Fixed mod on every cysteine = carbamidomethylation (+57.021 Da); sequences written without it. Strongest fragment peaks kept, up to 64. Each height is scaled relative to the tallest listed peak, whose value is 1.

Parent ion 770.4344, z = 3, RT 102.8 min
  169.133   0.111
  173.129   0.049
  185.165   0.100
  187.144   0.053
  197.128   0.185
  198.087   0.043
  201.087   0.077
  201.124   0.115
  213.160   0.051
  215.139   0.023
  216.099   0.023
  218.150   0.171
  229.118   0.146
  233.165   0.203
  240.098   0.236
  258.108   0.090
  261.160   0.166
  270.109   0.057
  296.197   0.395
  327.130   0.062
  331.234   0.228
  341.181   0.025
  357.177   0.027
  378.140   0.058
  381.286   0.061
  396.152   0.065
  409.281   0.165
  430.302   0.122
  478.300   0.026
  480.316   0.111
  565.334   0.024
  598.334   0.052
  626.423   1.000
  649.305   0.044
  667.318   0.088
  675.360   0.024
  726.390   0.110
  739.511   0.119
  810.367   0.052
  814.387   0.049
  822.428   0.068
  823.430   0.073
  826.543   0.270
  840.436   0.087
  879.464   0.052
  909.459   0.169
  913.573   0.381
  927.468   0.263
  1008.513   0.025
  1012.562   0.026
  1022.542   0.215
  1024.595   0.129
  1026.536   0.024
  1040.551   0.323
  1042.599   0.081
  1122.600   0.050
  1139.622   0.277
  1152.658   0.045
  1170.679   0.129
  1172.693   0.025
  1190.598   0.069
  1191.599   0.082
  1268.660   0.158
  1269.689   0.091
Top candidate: LFISHQNSLVEQSSIPVVIAK
P(correct): 0.99
Alternatives: -
Formula: C105H173N27O31
Protein's organism: Helicobacter pylori
Measured neutral mass: 2308.281 Da
Residues the ladder does not order: L1-F2, I3-H5, P16-V17, A20-K21
Fragment matches:
- 218.150: y2
- 331.234: y3
- 430.302: y4
- 626.423: y6
- 739.511: y7
- 826.543: y8
- 913.573: y9
- 1170.679: y11
- 261.160: b2
- 598.334: b5
- 726.390: b6
- 840.436: b7
- 927.468: b8
- 1040.551: b9
- 1139.622: b10
- 1268.660: b11
- 201.124: y2-NH3
- 1024.595: y10-NH3
- 1152.658: y11-H2O
- 822.428: b7-H2O
- 909.459: b8-H2O
- 1022.542: b9-H2O
- 1122.600: b10-NH3
- 233.165: a2
- 1012.562: a9
- 169.133: int(PV-CO)
- 185.165: int(LV-CO)
- 197.128: int(PV)
- 198.087: int(QS-H2O)
- 213.160: int(LV)
- 216.099: int(QS)
- 229.118: int(VE)
- 240.098: int(EQ-H2O)
- 258.108: int(EQ)
- 296.197: int(PVV)
- 357.177: int(VEQ)
- 409.281: int(IPVV)
- 480.316: int(PVVIA)

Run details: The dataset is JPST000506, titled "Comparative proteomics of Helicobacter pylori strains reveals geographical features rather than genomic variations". The proteins had been digested by trypsin.